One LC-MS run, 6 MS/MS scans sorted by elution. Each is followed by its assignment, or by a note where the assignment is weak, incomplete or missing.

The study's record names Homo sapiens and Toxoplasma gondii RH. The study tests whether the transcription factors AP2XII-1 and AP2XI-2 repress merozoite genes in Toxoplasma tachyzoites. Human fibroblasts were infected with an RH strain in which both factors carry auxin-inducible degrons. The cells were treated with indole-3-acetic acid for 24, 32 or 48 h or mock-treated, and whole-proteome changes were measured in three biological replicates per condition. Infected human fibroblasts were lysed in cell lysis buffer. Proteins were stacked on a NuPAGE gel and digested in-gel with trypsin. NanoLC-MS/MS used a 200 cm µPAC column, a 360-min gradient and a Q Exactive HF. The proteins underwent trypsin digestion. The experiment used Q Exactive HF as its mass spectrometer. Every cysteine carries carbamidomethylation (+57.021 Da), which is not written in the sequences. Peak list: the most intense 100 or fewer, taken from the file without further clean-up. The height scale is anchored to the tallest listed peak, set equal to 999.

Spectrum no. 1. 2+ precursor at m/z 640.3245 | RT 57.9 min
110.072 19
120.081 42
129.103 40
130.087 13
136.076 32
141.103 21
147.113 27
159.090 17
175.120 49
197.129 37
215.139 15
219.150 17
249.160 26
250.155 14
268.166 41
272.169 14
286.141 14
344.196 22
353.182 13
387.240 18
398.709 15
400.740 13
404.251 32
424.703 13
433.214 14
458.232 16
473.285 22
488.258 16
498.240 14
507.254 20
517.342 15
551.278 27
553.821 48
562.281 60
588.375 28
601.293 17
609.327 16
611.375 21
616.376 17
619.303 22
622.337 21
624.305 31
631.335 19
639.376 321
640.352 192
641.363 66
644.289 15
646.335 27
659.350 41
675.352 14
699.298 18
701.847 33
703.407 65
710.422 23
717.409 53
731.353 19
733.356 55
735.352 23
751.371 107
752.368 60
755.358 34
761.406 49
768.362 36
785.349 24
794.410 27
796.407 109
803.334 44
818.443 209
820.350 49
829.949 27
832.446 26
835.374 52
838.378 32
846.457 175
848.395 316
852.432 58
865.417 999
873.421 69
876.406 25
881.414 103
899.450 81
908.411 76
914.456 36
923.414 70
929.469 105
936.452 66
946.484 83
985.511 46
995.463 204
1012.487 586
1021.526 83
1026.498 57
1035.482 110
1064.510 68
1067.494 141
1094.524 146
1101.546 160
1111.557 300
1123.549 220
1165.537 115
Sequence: IGDM(ox)EEALSAVK selected as M+1 [probable, 90%]
Annotation: 129.103: y1-H2O | 130.087: y1-NH3 | 147.113: y1 | 286.141: b3 | 404.251: y4 | 517.342: y5 | 588.375: y6 | 717.409: y7 | 846.457: y8 | 1101.546: y11-CH4SO | 1165.537: y11

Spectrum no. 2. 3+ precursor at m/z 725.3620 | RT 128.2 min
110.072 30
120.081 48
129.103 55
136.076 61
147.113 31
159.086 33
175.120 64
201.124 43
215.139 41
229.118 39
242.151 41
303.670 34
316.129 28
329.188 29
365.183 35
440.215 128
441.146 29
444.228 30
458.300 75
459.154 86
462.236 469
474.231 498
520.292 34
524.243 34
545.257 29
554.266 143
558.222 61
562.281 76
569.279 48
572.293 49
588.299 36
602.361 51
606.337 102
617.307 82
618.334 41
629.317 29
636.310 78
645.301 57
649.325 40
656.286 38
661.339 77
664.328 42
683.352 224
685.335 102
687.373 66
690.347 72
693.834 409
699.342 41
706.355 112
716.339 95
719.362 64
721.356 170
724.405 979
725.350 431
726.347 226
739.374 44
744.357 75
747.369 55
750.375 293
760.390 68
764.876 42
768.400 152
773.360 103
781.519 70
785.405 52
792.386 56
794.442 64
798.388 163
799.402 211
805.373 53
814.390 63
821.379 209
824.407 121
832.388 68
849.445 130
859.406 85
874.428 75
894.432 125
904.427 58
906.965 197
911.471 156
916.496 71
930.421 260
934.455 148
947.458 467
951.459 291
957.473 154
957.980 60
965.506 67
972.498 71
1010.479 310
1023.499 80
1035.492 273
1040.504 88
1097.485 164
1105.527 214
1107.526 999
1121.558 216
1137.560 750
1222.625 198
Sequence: QMTDVVLPNIDPEDSTSRR selected as M+1 [probable, 95%] or Q(deam)MTDVVLPNIDPEDSTSRR [outside chance, 5%]
Either deamidation, or the instrument picked a heavier isotope.
Organism: Toxoplasma gondii
Annotation under the best match: 175.120: y1 | 303.670: y5^2+ | 440.215: int(PNID) | 459.154: b4-NH3 | 474.231: y8^2+ | 558.222: b5-NH3 | 606.337: y5 | 636.310: y11-H2O^2+ | 645.301: y11^2+ | 685.335: y12-NH3^2+ | 693.834: y12^2+ | 719.362: prec-NH3^3+ | 721.356: y6 | 750.375: y13^2+ | 832.388: y7-H2O | 849.445: y15^2+ | 906.965: y16^2+ | 930.421: y8-NH3 | 947.458: y8 | 957.473: y17^2+ | 957.980: y17^2+ isotope

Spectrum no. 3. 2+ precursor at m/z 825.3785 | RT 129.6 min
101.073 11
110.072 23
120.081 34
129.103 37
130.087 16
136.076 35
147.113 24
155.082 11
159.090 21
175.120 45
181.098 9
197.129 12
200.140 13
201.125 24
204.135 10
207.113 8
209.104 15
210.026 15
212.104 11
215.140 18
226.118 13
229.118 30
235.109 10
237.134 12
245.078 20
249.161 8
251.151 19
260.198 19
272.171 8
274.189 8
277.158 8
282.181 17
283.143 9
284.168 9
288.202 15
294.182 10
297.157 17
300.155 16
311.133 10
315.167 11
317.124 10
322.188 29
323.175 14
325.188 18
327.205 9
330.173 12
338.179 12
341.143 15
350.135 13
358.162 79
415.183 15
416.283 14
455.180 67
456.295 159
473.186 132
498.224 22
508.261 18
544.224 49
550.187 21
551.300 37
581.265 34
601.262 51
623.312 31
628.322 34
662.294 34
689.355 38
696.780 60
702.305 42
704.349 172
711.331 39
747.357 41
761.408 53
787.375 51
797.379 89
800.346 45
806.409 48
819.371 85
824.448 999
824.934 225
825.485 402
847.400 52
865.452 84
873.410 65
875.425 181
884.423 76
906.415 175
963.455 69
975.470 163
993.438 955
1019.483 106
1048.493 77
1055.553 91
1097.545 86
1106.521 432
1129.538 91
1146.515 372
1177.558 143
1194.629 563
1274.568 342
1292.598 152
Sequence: (fo)-SLEDALSSDTSGHFR [favoured, 65%] or S(fo)LEDALSSDTSGHFR [outside chance, 25%]
The site of the modification is ambiguous.
Organism: Homo sapiens
Annotation under the best match: 110.072: imm(H) | 120.081: imm(F) | 175.120: y1 | 201.125: a2 | 229.118: b2 | 245.078: int(ED) | 300.155: int(DAL) | 322.188: y2 | 330.173: a3 | 358.162: b3 | 455.180: b4-H2O | 473.186: b4 | 544.224: b5 | 702.305: y13-H2O^2+ | 704.349: y6 | 711.331: y13^2+ | 819.371: y7 | 906.415: y8 | 993.438: y9 | 1106.521: y10 | 1177.558: y11 | 1274.568: y12-H2O | 1292.598: y12

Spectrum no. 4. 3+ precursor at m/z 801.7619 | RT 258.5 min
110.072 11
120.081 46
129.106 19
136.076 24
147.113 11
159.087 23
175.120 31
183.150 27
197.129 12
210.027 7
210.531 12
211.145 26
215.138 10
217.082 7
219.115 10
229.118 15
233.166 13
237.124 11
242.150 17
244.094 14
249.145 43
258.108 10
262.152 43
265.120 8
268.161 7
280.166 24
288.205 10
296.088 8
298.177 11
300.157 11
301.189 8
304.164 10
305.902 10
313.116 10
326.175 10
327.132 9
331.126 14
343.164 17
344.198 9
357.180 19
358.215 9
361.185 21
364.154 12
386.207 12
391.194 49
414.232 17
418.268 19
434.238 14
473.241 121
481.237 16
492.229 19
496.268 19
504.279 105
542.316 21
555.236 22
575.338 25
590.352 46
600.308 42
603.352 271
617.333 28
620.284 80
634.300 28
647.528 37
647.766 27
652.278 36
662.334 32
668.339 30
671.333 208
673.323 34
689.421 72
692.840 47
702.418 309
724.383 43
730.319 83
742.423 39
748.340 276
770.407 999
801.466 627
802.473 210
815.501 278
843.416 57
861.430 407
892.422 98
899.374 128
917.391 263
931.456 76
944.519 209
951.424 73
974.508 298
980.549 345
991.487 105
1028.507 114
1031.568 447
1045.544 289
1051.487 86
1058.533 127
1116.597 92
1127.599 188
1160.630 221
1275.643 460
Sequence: KGEVDAAVPLFDESELVVLESR selected as M+1 [secure, 99%]
Annotation: 120.081: imm(F) | 175.120: y1 | 183.150: int(PL-CO) | 197.129: int(VP) | 211.145: int(PL) | 217.082: int(ES) | 229.118: int(EV) | 242.150: int(AAV) | 258.108: int(DAA) | 262.152: y2 | 357.180: int(VDAA) | 358.215: int(PLF) | 391.194: y3 | 414.232: b4 | 434.238: b9^2+ | 473.241: int(PLFD) | 504.279: y4 | 600.308: b6 | 603.352: y5 | 671.333: b7 | 702.418: y6 | 770.407: b8 | 815.501: y7 | 980.549: b10 | 1031.568: y9 | 1127.599: b11 | 1160.630: y10 | 1275.643: y11

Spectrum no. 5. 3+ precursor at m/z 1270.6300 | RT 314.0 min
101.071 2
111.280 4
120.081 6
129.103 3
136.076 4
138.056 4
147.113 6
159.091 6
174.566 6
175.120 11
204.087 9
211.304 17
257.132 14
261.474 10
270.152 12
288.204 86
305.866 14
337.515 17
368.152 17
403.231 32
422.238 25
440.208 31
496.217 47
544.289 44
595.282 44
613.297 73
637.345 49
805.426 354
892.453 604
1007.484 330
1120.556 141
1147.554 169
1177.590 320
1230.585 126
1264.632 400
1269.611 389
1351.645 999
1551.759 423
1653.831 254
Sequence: EGAQAGVAGGETPFLEGISSLGGATSLSSGLDSPASFDLR selected as M+1 [probable, 90%]
Annotation: 101.071: imm(Q) | 120.081: imm(F) | 175.120: y1 | 288.204: y2 | 368.152: b4-H2O | 403.231: y3 | 496.217: b6-H2O | 595.282: b7-H2O | 613.297: b7 | 805.426: y7 | 892.453: y8 | 1007.484: y9 | 1120.556: y10 | 1177.590: y11 | 1264.632: y12 | 1351.645: y13 | 1551.759: y15

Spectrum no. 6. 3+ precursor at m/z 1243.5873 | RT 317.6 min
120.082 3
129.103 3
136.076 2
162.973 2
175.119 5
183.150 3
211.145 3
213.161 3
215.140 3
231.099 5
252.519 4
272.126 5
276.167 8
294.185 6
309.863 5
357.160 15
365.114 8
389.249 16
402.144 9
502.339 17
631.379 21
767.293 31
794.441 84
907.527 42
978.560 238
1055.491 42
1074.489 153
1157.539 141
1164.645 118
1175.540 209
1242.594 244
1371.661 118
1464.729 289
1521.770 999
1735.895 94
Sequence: DGVDAGDHPPITPVCSATEADVGGGDAWALYELITR selected as M+3 [probable, 90%]
Annotation: 136.076: imm(Y) | 175.119: y1 | 183.150: int(PI-CO) | 211.145: int(PI) | 215.140: int(IT) | 231.099: int(TE) | 272.126: b3 | 276.167: y2 | 357.160: int(PVC) | 389.249: y3 | 502.339: y4 | 631.379: y5 | 767.293: b8 | 794.441: y6 | 907.527: y7 | 978.560: y8 | 1074.489: b11 | 1157.539: b12-H2O | 1164.645: y9 | 1175.540: b12 | 1242.594: prec^3+ | 1371.661: b14 | 1464.729: y13 | 1521.770: y14 | 1735.895: y16